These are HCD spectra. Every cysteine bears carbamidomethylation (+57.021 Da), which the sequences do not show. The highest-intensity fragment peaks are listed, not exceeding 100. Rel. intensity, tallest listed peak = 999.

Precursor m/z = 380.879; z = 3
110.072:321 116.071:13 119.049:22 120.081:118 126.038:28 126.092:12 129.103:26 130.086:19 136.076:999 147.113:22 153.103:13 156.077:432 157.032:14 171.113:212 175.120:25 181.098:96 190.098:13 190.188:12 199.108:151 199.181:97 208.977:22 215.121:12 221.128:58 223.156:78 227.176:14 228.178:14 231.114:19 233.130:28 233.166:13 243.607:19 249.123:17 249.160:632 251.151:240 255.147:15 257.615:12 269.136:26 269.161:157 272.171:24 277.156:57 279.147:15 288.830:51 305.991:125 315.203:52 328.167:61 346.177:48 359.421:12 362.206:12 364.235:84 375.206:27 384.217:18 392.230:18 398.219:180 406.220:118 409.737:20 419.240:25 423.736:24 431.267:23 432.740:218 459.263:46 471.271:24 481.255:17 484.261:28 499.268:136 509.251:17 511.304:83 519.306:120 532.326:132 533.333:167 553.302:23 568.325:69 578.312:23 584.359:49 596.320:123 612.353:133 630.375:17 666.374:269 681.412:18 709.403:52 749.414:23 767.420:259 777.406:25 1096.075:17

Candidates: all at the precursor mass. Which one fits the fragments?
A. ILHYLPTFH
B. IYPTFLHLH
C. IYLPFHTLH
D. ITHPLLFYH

Chosen: B (IYPTFLHLH).

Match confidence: 99%
Fragment matches: [(110.072, "immonium H"), (120.081, "immonium F"), (136.076, "immonium Y"), (156.077, "y1"), (171.113, "int. PT-28"), (181.098, "int. PT-18"), (199.108, "int. PT"), (221.128, "int. TF-28"), (231.114, "int. TF-18"), (249.123, "int. TF"), (249.160, "a2"), (251.151, "y2-18"), (269.161, "y2"), (277.156, "b2"), (288.830, "y7^3"), (328.167, "int. PTF-18"), (346.177, "int. PTF"), (362.206, "int. TFL"), (364.235, "int. LHL"), (375.206, "parent-17^3"), (384.217, "y6^2"), (398.219, "int. FLH"), (406.220, "y3"), (423.736, "y7-18^2"), (432.740, "y7^2"), (459.263, "int. PTFL"), (499.268, "int. TFLH"), (511.304, "int. FLHL"), (519.306, "y4"), (596.320, "int. PTFLH"), (666.374, "y5"), (709.403, "int. PTFLHL"), (749.414, "y6-18"), (767.420, "y6")]